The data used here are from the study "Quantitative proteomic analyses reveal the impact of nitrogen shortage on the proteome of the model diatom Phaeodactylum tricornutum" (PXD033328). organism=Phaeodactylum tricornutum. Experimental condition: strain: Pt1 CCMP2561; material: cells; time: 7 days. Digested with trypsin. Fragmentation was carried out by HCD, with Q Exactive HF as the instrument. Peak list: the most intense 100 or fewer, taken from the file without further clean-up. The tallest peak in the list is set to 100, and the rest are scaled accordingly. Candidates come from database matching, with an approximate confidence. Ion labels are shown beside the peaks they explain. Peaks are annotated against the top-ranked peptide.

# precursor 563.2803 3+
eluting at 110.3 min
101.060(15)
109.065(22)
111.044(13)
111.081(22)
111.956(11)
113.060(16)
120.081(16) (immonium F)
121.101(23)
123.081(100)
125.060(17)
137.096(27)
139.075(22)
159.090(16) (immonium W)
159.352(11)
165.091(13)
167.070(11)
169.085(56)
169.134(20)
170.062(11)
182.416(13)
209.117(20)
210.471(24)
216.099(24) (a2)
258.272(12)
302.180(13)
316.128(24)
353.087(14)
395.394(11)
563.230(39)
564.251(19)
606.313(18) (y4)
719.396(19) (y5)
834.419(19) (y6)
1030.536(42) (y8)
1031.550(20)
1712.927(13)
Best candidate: NEWEVPVDLFFHR
Match probability: 0.90
Modifications: none
Calculated mass: 1686.8154 Da
Precursor error: +2.1 ppm
Matched intensity: 20%
Cleavages seen: 4 of 12
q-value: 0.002
Source protein: 40S ribosomal protein SA (PTTT1_LOCUS25062, A0A8J9T479)
Protein positions: 195-207